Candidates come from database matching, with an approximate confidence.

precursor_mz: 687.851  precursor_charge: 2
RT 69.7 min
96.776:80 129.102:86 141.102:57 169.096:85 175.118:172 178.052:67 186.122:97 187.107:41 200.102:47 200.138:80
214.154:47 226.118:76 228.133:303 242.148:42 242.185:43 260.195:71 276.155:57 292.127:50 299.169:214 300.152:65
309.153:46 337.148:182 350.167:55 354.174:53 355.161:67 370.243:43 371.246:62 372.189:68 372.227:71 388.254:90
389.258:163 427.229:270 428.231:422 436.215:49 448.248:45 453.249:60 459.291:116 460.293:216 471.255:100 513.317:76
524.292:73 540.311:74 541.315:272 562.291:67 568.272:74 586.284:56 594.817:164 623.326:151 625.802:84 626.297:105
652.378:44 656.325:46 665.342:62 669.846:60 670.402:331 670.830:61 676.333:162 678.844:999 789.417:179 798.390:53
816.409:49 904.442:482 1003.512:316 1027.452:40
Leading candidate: EGK(+57.02)VDLNNSSVR
Confidence: medium, 65%
Next best: (+57.02)-EGKVDLNNSSVR - very low, 10%
The fragments leave the site open.
Neutral mass: 1373.687 Da
Explained peaks under the best match: 175.12 -> y1; 354.17 -> b3-H2O; 355.16 -> b3-NH3; 372.19 -> b3; 448.25 -> y4; 471.26 -> b4; 562.29 -> y5; 568.27 -> b5-H2O; 586.28 -> b5; 594.82 -> y10^2; 623.33 -> y11^2; 676.33 -> y6; 678.84 -> precursor-H2O^2; 789.42 -> y7; 904.44 -> y8; 1003.51 -> y9

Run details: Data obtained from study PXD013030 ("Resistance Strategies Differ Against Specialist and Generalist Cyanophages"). Conditions of this sample: organism: Synechococcus; treatment: cyanophage infection. enzyme=trypsin. Acquired on Q Exactive with HCD.